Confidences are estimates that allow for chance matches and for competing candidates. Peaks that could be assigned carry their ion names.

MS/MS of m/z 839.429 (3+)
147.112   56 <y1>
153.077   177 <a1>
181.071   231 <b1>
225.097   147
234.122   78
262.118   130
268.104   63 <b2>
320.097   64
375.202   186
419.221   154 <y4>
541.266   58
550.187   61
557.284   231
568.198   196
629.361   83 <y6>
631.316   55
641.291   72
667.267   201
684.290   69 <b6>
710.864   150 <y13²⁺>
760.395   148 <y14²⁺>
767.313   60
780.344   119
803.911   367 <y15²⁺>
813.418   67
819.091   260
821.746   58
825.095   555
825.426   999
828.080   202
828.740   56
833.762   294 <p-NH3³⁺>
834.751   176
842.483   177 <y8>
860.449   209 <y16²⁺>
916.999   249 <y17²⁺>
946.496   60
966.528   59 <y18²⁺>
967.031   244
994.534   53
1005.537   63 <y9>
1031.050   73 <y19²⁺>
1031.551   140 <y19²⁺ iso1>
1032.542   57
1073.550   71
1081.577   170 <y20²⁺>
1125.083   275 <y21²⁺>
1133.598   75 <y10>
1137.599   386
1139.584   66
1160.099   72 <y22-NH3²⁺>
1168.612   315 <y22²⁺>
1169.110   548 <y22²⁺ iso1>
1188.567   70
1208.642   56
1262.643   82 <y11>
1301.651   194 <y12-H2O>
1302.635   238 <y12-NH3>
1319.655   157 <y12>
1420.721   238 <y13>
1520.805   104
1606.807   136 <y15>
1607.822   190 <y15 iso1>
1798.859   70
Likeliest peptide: (carb)-HSSTEVLLSVTGEQYGRPISGQK
Confidence: very strong, 99%
Next best: none
PTMs: carbamylation on the N-terminus
Formula: C107H174N32O38
Calculated mass: 2515.2667 Da
Intensity explained: 51%
Protein match: Stromal cell-derived factor 2 (SDF2, Q99470)
Residues: 152-174
Neutral mass: 2515.265 Da

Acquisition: Sample source (organism): Homo sapiens. Conditions of this sample: strain: NB4; material: cells; medium: RPMI-1640; method: label-free nanoLC-MS/MS, Q Exactive, Top10 HCD. Peptides were generated by digestion with trypsin. The fragmentation method was HCD.